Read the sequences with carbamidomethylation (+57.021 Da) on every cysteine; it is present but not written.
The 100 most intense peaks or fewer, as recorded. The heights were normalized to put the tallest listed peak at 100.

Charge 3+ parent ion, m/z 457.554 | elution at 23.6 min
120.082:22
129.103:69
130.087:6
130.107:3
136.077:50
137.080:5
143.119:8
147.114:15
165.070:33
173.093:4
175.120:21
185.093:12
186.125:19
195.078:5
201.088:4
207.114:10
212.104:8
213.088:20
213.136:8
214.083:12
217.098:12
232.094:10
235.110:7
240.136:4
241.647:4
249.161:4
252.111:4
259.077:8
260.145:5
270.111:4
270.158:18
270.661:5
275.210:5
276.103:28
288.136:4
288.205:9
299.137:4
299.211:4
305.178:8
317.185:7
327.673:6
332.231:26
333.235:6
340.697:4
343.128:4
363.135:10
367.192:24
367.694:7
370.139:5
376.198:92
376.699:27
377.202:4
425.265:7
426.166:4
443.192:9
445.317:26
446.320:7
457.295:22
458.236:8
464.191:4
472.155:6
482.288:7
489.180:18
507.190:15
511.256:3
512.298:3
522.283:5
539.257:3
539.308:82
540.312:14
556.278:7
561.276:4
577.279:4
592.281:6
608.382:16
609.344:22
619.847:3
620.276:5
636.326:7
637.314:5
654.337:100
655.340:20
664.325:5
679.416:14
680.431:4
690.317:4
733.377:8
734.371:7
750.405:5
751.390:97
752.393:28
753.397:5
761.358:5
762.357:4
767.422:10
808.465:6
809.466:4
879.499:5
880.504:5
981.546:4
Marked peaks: 175.12 y1, 288.21 y2, 425.27 y3, 213.14 y3^2+, 482.29 y4, 241.65 y4^2+, 539.31 y5, 270.16 y5^2+, 654.34 y6, 327.67 y6^2+, 751.39 y7, 376.20 y7^2+, 276.10 b2, 363.14 b3, 507.19 b5, 620.28 b6, 522.28 y5-NH3, 637.31 y6-NH3, 212.10 b2-CH4SO, 259.08 b2-NH3, 299.14 b3-CH4SO, 443.19 b5-CH4SO, 489.18 b5-H2O, 556.28 b6-CH4SO, 592.28 a6, 185.09 int. PN[Deamidated]-CO, 213.09 int. PN[Deamidated], 214.08 int. SSG-H2O, 232.09 int. SSG, 252.11 int. GGH, 270.11 int. PN[Deamidated]G, 464.19 int. PN[Deamidated]GGH, 577.28 int. PN[Deamidated]GGHI, 270.66 y5^2+ 13C, 376.70 y7^2+ 13C, 377.20 y7^2+ 13C2, 540.31 y5 13C, 655.34 y6 13C, 752.39 y7 13C, 753.40 y7 13C2
Putative peptide: M[Oxidation]QSSGIPN[Deamidated]GGHIR
Certainty: 99%
Close rivals: n/a
Mods: oxidation on M1 and deamidation on N8
Share of listed intensity explained: 55%
Bonds covered: 10 of 12

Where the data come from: Digestion protease: trypsin. Note that the data were acquired on Orbitrap Exploris 480 with HCD fragmentation.